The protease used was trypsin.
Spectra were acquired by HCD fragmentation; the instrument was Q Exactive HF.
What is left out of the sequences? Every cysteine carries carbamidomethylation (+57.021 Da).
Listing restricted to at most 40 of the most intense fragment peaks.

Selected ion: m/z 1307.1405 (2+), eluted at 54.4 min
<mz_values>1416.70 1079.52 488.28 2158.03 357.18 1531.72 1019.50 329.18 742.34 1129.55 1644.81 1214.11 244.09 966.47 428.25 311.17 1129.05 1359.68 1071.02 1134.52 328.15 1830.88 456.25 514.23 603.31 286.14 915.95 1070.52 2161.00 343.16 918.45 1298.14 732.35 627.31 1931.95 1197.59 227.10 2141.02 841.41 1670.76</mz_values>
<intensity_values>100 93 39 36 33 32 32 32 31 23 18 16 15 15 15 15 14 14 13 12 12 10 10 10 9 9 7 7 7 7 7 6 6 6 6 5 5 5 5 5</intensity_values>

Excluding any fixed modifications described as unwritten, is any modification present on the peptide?
None.

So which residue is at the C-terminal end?
R = arginine.

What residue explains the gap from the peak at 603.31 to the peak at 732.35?
Between the peaks lies a gap of 129.04, matching glutamate (E), for which the residue mass is 129.04.

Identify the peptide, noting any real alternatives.
1. ADGIVPETWIDGPKDTSVEDALER, probability 0.99

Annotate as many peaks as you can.
- 227.10: PE internal
- 244.09: b3
- 286.14: DGI internal
- 328.15: PET internal
- 329.18: a4
- 357.18: b4
- 428.25: a5
- 456.25: b5
- 488.28: y4
- 514.23: PETW internal
- 603.31: y5
- 627.31: PETWI internal
- 732.35: y6
- 742.34: PETWID internal
- 915.95: y16^2+
- 918.45: y8
- 966.47: y17^2+
- 1019.50: y9
- 1070.52: y19-18^2+
- 1071.02: y19-18^2+ iso1
- 1079.52: y19^2+
- 1129.05: y20^2+
- 1129.55: y20^2+ iso1
- 1134.52: y10
- 1214.11: y22^2+
- 1298.14: precursor-18^2+
- 1359.68: y12
- 1416.70: y13
- 1531.72: y14
- 1644.81: y15
- 1830.88: y16
- 2158.03: y19

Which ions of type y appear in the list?
y4, y5, y6, y8, y9, y10, y12, y13, y14, y15, y16, y17, y19, y20 and y22.